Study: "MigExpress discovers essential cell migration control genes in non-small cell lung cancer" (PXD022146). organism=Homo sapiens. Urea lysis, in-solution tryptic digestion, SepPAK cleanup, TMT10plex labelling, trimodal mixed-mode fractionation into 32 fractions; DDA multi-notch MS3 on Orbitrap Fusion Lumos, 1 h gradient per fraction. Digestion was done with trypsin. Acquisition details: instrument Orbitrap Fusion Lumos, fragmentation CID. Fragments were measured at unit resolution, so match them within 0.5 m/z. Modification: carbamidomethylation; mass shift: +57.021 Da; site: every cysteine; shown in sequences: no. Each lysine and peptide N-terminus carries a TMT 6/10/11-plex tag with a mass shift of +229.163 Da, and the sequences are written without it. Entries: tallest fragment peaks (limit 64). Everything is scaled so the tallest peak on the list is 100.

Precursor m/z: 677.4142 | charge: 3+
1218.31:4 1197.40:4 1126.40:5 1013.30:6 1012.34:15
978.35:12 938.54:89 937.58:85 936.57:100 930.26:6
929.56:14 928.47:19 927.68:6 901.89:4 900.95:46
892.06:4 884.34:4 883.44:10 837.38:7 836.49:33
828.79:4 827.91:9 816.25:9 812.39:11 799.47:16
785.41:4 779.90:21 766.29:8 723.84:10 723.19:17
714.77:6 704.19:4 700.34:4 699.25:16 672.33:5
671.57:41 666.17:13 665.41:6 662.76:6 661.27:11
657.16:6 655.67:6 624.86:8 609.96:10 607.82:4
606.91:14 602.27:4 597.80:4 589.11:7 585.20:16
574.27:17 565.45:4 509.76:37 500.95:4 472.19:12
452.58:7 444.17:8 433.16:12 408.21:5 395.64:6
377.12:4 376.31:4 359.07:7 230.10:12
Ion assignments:
- 433.16: y_2+ +GK
- 395.64: y_3++ +K
- 509.76: y_5++ +NN
- 574.27: y_6++ +E
- 609.96: y_7++ +A
- 666.17: y_8++ +L
- 723.19: y_9++ +N
- 779.90: y_10++ +L
- 836.49: y_11++ +L
- 472.19: b_2+ +EL
- 585.20: b_3+ +L
- 699.25: b_4+ +N
- 812.39: b_5+ +L
- 883.44: b_6+ +A
- 1012.34: b_7+ +E
- 1126.40: b_8+ +N
- 799.47: b_10++ +NK
- 444.17: a_2+
- 671.57: precursor-H2O+++
- 700.34: b_4+ M+1
- 884.34: b_6+ M+1
- 1013.30: b_7+ M+1
Call: ELLNLAENNKGK - 99%
Elemental formula: C81[13C]12H159N20[15N]3O26
Monoisotopic mass: 2029.2140 Da
Mass error: +3.3 ppm
Share of listed intensity explained: 36%
Cleavages seen: 10 of 11
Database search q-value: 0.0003
From protein: Deoxyribonuclease TATDN1 (TATDN1, Q6P1N9)
Residues: 95-106
Species: Homo sapiens
Residues whose order the peaks leave open: G11-K12